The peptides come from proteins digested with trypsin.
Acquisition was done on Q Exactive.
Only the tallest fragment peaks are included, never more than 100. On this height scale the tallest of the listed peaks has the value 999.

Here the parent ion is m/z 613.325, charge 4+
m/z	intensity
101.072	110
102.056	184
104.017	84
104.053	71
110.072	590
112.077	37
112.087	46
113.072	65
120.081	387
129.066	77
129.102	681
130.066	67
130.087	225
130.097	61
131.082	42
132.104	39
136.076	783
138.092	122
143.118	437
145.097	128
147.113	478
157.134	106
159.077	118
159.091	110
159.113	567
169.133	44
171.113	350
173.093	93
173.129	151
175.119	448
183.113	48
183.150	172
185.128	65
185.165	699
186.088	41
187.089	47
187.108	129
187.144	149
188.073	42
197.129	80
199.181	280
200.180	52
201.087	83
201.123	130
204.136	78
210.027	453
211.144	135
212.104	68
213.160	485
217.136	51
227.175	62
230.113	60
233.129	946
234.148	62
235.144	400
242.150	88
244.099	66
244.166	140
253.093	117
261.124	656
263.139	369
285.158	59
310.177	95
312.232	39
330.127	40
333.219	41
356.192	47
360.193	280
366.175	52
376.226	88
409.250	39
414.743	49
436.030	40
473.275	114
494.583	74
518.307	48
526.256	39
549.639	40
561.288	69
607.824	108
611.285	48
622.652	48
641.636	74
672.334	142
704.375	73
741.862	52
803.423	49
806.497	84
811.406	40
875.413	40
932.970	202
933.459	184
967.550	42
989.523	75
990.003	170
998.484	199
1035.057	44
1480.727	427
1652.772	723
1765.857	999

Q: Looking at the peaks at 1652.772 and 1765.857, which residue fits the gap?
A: The separation is 113.085, consistent with leucine or isoleucine (L/I) at residue mass 113.084.

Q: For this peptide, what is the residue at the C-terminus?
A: Arginine (R).

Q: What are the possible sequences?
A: IPYVLVLGDHEEQENAVNVRR (secure, 99%)

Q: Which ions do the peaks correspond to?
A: {"175.119": "y1", "414.743": "y7^2", "607.824": "y10^2", "672.334": "y11^2", "1480.727": "y12", "1652.772": "y14", "1765.857": "y15", "932.970": "y16^2", "989.523": "y17^2", "211.144": "b2", "473.275": "b4", "356.192": "b3-18", "183.150": "a2", "285.158": "internal-NAV", "312.232": "internal-VLV", "360.193": "internal-PYV", "376.226": "internal-YVL", "101.072": "Q immonium", "102.056": "E immonium", "110.072": "H immonium", "112.087": "R-17 immonium", "136.076": "Y immonium"}

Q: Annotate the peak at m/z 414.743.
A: Ion y7^2 is the peak at m/z 414.743: the last 7 residues (NAVNVRR), charge 2+.

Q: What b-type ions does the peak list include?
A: b2 and b4.

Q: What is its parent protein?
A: Threonine--tRNA ligase 2 (thrZ, P18256), residues 591 to 611.

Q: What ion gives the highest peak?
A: You are looking at y15 at m/z 1765.857, which corresponds to the last 15 residues (LGDHEEQENAVNVRR), charge 1+.